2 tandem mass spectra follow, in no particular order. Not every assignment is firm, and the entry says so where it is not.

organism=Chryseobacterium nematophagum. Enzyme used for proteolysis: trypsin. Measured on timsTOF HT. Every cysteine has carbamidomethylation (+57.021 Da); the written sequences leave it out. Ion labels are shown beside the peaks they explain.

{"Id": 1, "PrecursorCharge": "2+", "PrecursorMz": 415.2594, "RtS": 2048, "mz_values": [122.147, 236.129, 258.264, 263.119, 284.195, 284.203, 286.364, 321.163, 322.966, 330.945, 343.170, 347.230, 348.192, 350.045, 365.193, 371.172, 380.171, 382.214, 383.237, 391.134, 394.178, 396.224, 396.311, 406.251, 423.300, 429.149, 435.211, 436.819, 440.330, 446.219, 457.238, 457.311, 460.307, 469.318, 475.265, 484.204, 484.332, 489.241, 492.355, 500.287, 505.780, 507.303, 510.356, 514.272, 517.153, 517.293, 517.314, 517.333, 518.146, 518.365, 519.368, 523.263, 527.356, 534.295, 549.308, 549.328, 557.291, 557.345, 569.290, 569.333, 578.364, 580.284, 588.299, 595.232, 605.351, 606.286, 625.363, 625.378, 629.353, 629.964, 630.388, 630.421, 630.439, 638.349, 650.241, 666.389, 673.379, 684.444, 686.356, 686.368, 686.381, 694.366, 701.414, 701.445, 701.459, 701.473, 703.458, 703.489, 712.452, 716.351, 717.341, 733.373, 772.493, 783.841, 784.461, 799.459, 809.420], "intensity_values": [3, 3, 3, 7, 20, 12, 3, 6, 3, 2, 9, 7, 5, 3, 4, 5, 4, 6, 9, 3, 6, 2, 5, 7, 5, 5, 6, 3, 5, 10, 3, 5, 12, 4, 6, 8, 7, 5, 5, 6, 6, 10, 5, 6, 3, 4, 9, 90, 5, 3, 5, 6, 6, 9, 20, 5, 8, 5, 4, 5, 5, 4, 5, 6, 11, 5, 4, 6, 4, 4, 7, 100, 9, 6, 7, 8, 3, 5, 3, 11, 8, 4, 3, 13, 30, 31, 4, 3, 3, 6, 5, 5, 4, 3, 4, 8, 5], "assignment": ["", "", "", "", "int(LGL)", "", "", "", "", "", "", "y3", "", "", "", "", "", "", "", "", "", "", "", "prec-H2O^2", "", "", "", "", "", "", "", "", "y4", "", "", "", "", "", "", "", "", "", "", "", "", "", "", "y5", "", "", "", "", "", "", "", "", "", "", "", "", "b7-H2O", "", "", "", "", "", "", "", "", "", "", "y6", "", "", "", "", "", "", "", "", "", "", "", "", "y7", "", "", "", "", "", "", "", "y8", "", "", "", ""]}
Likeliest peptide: GAALGLLSK (99%)
Calculated monoisotopic mass: 828.5069 Da
Intensity explained: 35%
Stretches of unproven order: L7-K9

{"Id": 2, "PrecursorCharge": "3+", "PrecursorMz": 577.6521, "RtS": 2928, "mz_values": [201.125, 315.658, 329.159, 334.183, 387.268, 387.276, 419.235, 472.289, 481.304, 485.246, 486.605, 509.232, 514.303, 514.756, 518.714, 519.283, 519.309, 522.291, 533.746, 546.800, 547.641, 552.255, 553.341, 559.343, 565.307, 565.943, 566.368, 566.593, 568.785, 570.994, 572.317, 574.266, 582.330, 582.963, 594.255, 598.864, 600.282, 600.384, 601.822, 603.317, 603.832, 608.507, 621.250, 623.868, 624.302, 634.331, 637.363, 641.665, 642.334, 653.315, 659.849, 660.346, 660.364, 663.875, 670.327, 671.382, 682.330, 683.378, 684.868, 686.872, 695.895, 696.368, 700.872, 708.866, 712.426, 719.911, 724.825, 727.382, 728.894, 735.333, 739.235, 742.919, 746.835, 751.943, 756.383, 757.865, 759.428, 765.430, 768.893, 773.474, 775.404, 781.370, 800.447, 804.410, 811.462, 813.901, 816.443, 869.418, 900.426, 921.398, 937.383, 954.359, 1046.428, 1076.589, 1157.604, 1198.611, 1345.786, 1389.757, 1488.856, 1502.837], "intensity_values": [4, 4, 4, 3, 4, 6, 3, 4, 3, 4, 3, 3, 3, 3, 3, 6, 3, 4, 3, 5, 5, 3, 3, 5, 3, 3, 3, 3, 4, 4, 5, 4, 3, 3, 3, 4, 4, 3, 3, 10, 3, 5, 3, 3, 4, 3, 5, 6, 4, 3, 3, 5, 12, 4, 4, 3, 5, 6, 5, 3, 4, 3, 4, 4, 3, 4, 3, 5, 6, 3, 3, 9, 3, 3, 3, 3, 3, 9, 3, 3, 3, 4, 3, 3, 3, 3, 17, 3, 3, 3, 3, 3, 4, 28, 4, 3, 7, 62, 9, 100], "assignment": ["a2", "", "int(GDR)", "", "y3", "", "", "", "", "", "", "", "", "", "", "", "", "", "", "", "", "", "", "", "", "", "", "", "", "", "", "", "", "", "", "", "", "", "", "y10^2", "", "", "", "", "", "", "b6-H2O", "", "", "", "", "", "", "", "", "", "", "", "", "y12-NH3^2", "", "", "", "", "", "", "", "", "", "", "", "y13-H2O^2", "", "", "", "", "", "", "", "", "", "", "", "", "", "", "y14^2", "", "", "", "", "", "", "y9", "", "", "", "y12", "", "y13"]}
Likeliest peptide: VELALEGDRFVDLVR (80%)